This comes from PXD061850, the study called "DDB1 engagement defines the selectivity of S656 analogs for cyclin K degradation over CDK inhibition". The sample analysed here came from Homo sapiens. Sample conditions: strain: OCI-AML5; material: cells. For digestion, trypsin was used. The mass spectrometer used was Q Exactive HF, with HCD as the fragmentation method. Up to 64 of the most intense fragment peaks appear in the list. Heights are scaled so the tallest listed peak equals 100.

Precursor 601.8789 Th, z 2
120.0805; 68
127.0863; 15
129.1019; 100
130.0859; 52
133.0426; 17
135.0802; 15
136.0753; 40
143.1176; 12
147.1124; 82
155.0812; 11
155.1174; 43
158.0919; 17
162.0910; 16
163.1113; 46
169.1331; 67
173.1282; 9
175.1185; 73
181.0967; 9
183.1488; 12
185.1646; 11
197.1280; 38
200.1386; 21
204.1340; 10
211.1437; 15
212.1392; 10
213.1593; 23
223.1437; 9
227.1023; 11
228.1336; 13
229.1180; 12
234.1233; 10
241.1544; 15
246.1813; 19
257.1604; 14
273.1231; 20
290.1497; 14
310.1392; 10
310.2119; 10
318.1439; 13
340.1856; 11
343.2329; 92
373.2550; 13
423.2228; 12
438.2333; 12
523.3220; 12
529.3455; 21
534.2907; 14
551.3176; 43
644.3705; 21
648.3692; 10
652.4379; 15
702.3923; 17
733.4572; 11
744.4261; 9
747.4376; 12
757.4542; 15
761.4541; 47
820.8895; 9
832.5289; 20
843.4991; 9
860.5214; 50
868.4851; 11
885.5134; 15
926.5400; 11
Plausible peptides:
- [Delta:H(2)C(2)]-KGPELPLVPVK: 0.55
Matched peaks: 147.1124 -> y1 +K, 246.1813 -> y2 +V, 343.2329 -> y3 +P, 652.4379 -> y6 +PLV, 155.1174 -> b1 +[Delta:H(2)C(2)]-K, 212.1392 -> b2 +G, 438.2333 -> b4 +PE, 551.3176 -> b5 +L, 648.3692 -> b6 +P, 761.4541 -> b7 +L, 860.5214 -> b8 +V, 129.1019 -> y1-H2O, 130.0859 -> y1-NH3, 534.2907 -> b5-NH3, 744.4261 -> b7-NH3, 843.4991 -> b8-NH3, 523.3220 -> a5, 733.4572 -> a7, 832.5289 -> a8, 310.2119 -> int(PLV), 340.1856 -> int(PEL)